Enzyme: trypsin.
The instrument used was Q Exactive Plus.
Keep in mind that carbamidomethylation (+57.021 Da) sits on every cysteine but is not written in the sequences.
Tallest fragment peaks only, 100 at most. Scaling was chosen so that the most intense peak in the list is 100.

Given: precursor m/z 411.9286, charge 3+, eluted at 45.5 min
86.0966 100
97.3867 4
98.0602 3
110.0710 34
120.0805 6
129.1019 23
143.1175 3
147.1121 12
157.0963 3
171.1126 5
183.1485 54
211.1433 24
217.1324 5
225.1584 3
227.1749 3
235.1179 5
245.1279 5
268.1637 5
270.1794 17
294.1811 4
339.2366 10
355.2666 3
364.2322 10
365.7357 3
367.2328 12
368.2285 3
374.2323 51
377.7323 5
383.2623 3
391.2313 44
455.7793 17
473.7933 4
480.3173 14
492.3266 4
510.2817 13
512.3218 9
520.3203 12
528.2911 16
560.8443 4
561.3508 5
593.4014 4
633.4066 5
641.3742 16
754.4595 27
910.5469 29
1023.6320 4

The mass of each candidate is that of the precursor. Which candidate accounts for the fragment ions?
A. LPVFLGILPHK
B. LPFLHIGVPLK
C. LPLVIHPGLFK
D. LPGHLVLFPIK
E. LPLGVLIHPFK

Option E, LPLGVLIHPFK. Matched ions (b and y): 5 for A, 5 for B, 8 for C, 7 for D and 15 for E.

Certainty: 99%
Interpreted peaks: immonium L/I 86.0966; a2 183.1485; y10^3 374.2323; y3 391.2313; immonium H 110.0710; y8 910.5469; y6 754.4595; b2 211.1433; y1-H2O 129.1019; int LGV 270.1794; y8^2 455.7793; y5 641.3742; y4 528.2911; b5 480.3173; y4-H2O 510.2817; int PLGV 367.2328; y1 147.1121; int LIH 364.2322; y9^2 512.3218; immonium F 120.0805; int HP 235.1179; int PLG 268.1637; y6^2 377.7323; y10^2 isotope 561.3508; int PF 245.1279; int PF-CO 217.1324; int LG 171.1126; b6 593.4014; y2 294.1811; y10^2 560.8443; y9 1023.6320; int GV 157.0963; int LGVL 383.2623; int LI 227.1749; int LG-CO 143.1175